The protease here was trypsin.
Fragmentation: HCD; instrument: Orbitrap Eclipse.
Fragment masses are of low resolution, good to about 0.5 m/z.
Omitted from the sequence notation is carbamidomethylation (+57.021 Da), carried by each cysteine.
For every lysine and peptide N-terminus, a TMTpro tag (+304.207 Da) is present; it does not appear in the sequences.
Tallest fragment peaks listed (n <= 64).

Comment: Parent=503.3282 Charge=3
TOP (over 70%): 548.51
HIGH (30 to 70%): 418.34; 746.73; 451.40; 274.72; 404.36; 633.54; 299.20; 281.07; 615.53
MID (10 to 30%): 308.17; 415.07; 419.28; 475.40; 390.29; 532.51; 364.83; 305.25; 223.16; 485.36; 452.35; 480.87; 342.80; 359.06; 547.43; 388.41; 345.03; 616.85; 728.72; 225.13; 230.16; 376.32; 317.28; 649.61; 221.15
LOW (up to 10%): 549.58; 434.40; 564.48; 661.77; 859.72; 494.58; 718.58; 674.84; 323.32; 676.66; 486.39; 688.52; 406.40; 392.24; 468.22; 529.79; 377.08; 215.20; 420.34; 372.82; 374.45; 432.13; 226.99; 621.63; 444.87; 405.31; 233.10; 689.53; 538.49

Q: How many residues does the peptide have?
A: Residue count: 8.

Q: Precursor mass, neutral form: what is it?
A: In daltons, 1506.963, from (m/z − 1.00728) × 3.

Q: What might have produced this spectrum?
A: NLTLLTPK 99%

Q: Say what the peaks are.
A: 451.40 is y1, 548.51 is y2, 274.72 is y2++, 649.61 is y3, 532.51 is b2, 633.54 is b3, 746.73 is b4, 859.72 is b5, 480.87 is b6++, 434.40 is y1-NH3, 615.53 is b3-H2O, 364.83 is b4-H2O++, 452.35 is y1 13C, 549.58 is y2 13C

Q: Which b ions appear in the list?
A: b2, b3, b4, b5 and b6.